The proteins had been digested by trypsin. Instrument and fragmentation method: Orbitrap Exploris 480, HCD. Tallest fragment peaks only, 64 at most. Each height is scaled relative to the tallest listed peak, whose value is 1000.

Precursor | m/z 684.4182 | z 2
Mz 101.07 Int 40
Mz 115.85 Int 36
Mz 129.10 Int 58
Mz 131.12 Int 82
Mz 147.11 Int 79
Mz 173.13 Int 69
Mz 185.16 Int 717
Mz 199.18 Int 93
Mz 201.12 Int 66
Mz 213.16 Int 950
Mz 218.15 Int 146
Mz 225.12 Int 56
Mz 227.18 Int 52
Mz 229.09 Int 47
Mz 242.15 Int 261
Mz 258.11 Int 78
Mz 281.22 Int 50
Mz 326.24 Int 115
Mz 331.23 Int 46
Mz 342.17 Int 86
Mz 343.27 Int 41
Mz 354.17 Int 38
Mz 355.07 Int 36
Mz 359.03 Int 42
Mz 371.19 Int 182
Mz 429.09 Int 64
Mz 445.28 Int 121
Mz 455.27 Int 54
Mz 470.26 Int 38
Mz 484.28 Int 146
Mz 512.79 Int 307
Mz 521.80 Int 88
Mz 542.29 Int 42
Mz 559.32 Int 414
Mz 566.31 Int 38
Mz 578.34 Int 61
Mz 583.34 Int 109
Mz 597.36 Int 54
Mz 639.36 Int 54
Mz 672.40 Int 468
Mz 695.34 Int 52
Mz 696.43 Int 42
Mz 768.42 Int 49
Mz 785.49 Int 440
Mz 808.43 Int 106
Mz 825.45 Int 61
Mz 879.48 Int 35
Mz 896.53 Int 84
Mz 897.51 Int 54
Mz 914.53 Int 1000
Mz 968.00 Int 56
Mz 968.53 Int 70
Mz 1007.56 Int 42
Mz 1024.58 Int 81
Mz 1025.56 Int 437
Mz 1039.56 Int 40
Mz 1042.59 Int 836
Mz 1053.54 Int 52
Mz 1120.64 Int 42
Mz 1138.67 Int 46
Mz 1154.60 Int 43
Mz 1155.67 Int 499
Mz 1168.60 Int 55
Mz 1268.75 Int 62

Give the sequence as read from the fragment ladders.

Precursor m/z 684.4182, charge 2+, neutral mass 1366.822 Da.

y ladder, starting at 19.018 for water plus a proton, read from the C-terminus:
y1 147.11: +128.09 = K
y2 218.15: +71.04 = A
y3 331.23: +113.08 = L/I
y4 445.28: +114.05 = N
y5 559.32: +114.04 = N
y6 672.40: +113.08 = L/I
y7 785.49: +113.09 = L/I
y8 914.53: +129.04 = E
y9 1042.59: +128.06 = Q
y10 1155.67: +113.08 = L/I
y11 1268.75: +113.08 = L/I
Taking the last y ion from MH+ leaves 99.08 = V

The b-ion series, read from the N-terminus, with a start of 1.007 (one proton):
b2 213.16: +212.15 = a gap, perhaps L/I + V
b3 326.24: +113.08 = L/I
b5 583.34: +257.10 = a gap, perhaps A + W, or E + Q
b6 696.43: +113.09 = L/I

Answer: the peptide is VLIQELINNIAK, with calculated mass 1366.818 Da. The ladders do not distinguish L from I.

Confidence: 99%
Annotation: 101.07 (immonium Q), 129.10 (y1-H2O), 147.11 (y1), 185.16 (a2), 199.18 (int LI-CO), 201.12 (y2-NH3), 213.16 (b2), 218.15 (y2), 227.18 (int LI), 229.09 (int NN), 242.15 (int IQ), 258.11 (int QE), 326.24 (b3), 331.23 (y3), 371.19 (int IQE), 445.28 (y4), 470.26 (int ELIN), 484.28 (int LIQE), 512.79 (y9-H2O(2+)), 521.80 (y9(2+)), 542.29 (y5-NH3), 559.32 (y5), 566.31 (b5-NH3), 578.34 (y10(2+)), 583.34 (b5), 672.40 (y6), 696.43 (b6), 785.49 (y7), 896.53 (y8-H2O), 897.51 (y8-NH3), 914.53 (y8), 1024.58 (y9-H2O), 1025.56 (y9-NH3), 1042.59 (y9), 1155.67 (y10), 1268.75 (y11)